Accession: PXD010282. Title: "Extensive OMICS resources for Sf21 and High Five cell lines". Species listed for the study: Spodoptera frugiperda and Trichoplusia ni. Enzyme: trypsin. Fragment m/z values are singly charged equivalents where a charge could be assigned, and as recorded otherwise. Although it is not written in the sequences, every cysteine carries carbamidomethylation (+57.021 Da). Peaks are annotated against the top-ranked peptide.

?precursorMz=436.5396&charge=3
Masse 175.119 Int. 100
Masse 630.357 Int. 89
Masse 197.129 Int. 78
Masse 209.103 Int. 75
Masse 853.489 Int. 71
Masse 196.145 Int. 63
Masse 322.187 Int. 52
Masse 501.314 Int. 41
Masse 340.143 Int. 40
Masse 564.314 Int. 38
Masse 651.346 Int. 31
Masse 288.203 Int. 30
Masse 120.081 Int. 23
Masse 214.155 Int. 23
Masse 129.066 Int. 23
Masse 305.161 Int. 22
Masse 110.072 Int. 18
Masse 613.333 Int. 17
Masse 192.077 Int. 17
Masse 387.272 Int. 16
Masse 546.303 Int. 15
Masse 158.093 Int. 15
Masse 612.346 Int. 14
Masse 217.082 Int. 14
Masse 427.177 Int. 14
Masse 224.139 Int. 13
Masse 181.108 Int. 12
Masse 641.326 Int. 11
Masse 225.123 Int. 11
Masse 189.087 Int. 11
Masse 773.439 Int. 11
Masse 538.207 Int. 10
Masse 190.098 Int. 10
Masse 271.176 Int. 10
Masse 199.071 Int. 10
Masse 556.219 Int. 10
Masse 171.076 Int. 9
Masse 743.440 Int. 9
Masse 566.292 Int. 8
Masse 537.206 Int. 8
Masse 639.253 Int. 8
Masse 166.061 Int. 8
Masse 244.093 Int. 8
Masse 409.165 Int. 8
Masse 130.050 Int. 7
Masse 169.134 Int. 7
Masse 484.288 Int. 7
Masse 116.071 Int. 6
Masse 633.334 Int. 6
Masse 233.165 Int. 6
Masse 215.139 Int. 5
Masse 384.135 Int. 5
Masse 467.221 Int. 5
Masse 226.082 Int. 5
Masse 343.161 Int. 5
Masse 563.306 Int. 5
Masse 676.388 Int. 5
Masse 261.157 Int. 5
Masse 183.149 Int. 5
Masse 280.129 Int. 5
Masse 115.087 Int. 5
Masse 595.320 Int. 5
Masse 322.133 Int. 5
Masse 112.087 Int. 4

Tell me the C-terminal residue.
It is arginine (R).

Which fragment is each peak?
{"175.119": "y(1)", "322.187": "y(2)", "564.314": "y(4)", "651.346": "y(5)", "209.103": "b(2)", "340.143": "b(3)", "427.177": "b(4)", "556.219": "b(5)", "158.093": "y(1)-NH3", "305.161": "y(2)-NH3", "546.303": "y(4)-H2O", "633.334": "y(5)-H2O", "322.133": "b(3)-H2O", "409.165": "b(4)-H2O", "538.207": "b(5)-H2O", "639.253": "b(6)-H2O", "181.108": "a(2)", "171.076": "int(TS-H2O)", "189.087": "int(TS)", "199.071": "int(SE-H2O)", "217.082": "int(SE)", "233.165": "int(IF-CO)", "261.157": "int(IF)", "110.072": "immonium H", "112.087": "immonium R-NH3", "120.081": "immonium F"}

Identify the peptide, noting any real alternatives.
1. AHMSETSEIFR (confidence 99%)